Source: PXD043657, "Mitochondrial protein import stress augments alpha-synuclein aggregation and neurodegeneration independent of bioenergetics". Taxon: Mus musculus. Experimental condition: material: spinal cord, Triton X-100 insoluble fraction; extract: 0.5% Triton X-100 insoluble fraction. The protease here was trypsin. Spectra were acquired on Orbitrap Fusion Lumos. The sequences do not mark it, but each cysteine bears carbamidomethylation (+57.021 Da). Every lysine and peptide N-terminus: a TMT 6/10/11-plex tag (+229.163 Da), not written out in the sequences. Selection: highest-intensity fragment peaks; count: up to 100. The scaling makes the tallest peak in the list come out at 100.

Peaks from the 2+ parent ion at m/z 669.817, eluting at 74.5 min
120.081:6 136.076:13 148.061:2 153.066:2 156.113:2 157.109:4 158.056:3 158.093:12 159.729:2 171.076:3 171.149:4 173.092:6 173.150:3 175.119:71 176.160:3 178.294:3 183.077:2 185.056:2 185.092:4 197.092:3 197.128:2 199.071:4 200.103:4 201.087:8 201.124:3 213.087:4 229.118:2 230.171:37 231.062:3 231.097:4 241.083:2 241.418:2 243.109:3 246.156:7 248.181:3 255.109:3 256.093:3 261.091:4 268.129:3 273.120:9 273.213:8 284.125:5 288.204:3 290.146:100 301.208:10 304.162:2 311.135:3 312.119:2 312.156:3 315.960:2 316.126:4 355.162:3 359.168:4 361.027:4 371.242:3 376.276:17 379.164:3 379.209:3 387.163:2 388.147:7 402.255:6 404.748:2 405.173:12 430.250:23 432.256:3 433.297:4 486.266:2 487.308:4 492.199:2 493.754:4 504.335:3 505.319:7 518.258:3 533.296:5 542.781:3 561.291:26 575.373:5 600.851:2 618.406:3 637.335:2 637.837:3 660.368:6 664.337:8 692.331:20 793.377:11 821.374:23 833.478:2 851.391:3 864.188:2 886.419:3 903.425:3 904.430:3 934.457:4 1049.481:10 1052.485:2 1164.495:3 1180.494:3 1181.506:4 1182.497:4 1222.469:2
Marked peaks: 290.146 (y2); 175.119 (y1); 230.171 (tag ion); 561.291 (b3); 430.250 (b2); 821.374 (b5); 692.331 (b4); 405.173 (y3); 158.093 (y1-NH3); 793.377 (a5); 1049.481 (b7); 301.208 (b1); 273.120 (y2-NH3); 664.337 (a4); 273.213 (a1); 388.147 (y3-NH3); 402.255 (a2); 533.296 (a3); 261.091 (internal-EM); 157.109 (y1-H2O); 934.457 (b6); 518.258 (y4); 201.124 (internal-LN[Deamidated]-CO); 231.062 (internal-N[Deamidated]D); 229.118 (internal-LN[Deamidated]); 387.163 (y3-H2O)
Proposed sequence: AEMMELN[Deamidated]DR
Posterior probability: 0.99
Share of listed intensity explained: 61%
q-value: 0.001
Species: Mus musculus
Measured neutral mass: 1337.619 Da
Order not fixed by the main ion series: none